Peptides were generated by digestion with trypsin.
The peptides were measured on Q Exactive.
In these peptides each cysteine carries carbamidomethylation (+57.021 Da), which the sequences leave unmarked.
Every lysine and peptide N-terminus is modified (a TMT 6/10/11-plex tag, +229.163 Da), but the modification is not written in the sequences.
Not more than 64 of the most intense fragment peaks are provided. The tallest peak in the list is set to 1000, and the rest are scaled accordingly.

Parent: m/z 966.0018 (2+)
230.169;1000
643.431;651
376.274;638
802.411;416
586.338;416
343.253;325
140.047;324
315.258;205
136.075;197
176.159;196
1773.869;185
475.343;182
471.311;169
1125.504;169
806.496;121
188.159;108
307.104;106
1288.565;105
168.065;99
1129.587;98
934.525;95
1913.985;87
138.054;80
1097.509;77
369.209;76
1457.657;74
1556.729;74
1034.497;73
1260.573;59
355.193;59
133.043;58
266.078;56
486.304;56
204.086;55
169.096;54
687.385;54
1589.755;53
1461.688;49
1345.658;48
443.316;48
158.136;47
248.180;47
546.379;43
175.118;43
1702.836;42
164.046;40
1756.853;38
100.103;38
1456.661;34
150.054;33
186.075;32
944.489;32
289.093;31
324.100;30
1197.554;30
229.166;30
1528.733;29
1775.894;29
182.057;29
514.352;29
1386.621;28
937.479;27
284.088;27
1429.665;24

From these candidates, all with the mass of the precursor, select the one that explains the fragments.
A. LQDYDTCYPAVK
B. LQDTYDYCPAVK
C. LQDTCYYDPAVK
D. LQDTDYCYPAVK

D; LQDTDYCYPAVK. Per candidate, the matched b and y ions number 12 for A, 11 for B, 11 for C and 15 for D.

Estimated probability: 99%
Peak labels: immonium C(cam) (133.04) | immonium Y (136.08) | int. PA (169.10) | intact tag (230.17) | a(1) (315.26) | int. YC (324.10) | b(1) (343.25) | y(1) (376.27) | a(2) (443.32) | b(2) (471.31) | y(2) (475.34) | y(3) (546.38) | b(3) (586.34) | y(4) (643.43) | b(4) (687.39) | b(5) (802.41) | y(5) (806.50) | a(7) (1097.51) | b(7) (1125.50) | y(7) (1129.59) | a(8) (1260.57) | b(8) (1288.57) | y(9) (1345.66) | b(10) (1456.66)